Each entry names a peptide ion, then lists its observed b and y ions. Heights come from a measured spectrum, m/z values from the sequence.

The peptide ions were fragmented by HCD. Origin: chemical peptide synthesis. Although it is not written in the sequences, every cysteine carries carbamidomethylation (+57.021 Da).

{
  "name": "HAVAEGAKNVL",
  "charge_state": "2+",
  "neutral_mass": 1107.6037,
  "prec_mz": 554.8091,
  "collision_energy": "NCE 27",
  "mz": [132.102, 209.103, 231.170, 308.172, 345.213, 379.209, 382.706, 439.728, 473.308, 489.262, 508.251, 544.345, 565.273, 601.367, 636.310, 730.409, 764.405, 801.446, 878.448, 900.515, 971.552, 977.516],
  "I": [3, 63, 5, 22, 4, 10, 11, 37, 5, 100, 15, 2, 5, 8, 35, 7, 32, 20, 4, 38, 15, 2],
  "ann": ["y1", "b2", "y2", "b3", "y3", "b4", "b8^2+", "b9^2+", "y4", "b10^2+", "b5", "y5", "b6", "y6", "b7", "y7", "b8", "y8", "b9", "y9", "y10", "b10"]
}

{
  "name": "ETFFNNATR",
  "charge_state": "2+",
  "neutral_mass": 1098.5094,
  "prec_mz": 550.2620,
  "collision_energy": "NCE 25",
  "mz": [175.119, 231.098, 276.167, 347.204, 361.683, 378.166, 435.217, 461.247, 485.741, 525.234, 575.290, 722.358, 869.426, 970.474],
  "I": [10, 20, 18, 19, 18, 7, 46, 36, 6, 1, 100, 75, 47, 2],
  "ann": ["y1", "b2", "y2", "y3", "y6^2+", "b3", "y7^2+", "y4", "y8^2+", "b4", "y5", "y6", "y7", "y8"]
}

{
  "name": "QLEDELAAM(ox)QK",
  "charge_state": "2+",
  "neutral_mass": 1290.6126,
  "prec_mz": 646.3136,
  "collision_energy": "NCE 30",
  "mz": [147.113, 242.150, 275.171, 371.193, 422.207, 493.244, 564.281, 677.365, 806.408, 921.435, 1050.477, 1163.561],
  "I": [25, 34, 18, 13, 31, 55, 100, 56, 32, 53, 69, 13],
  "ann": ["y1", "b2", "y2", "b3", "y3", "y4", "y5", "y6", "y7", "y8", "y9", "y10"]
}

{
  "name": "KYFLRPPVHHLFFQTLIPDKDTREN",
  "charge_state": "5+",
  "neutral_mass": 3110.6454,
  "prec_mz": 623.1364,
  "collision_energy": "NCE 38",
  "mz": [133.061, 381.691, 425.908, 463.603, 487.731, 512.626, 519.252, 552.318, 561.649, 569.830, 604.335, 634.279, 638.359, 694.901, 708.419, 762.374, 768.435, 841.970, 877.401, 905.999, 974.454, 1138.652],
  "I": [73, 16, 13, 11, 51, 9, 100, 11, 11, 44, 9, 36, 51, 42, 9, 47, 24, 33, 27, 11, 100, 16],
  "ann": ["y1", "y6^2+", "b10^3+", "b11^3+", "y8^2+", "b12^3+", "y4", "b4", "b13^3+", "b9^2+", "b14^3+", "y5", "b10^2+", "b11^2+", "b5", "y6", "b12^2+", "b13^2+", "y7", "b14^2+", "y8", "b9"]
}